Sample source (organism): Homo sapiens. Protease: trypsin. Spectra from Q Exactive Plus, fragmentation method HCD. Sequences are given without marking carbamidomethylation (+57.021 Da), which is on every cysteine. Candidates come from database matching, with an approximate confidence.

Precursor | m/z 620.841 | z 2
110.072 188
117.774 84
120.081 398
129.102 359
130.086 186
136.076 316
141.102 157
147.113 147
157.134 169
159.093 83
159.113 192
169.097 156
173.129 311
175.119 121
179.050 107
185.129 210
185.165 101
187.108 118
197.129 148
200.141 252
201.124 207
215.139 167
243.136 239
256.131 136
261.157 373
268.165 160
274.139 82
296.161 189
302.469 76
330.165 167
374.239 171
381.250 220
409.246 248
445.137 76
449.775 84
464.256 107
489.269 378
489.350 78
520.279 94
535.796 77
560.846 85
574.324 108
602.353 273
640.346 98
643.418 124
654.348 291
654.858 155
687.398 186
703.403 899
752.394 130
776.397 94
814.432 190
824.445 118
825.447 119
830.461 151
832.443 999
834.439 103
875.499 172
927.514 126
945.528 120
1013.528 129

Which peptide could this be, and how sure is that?
(pyro)-QLALETIDINK (confident, 99%)

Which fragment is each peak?
129.10 y1-H2O, 130.09 y1-NH3, 147.11 y1, 157.13 int. LA-CO, 185.13 int. LA, 197.13 a2, 215.14 int. TI, 243.14 int. LE, 261.16 y2, 268.17 a3, 296.16 b3, 330.17 int. TID, 374.24 y3, 381.25 a4, 409.25 b4, 489.27 y4, 520.28 b5-H2O, 602.35 y5, 703.40 y6, 814.43 y7-H2O, 832.44 y7, 927.51 y8-H2O, 945.53 y8

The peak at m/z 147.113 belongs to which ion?
The signal at m/z 147.113 is annotated y1: the last residue (K), charge 1+.

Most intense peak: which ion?
The peak at m/z 832.443 is y7: the last 7 residues (ETIDINK), charge 1+.

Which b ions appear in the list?
b3 and b4.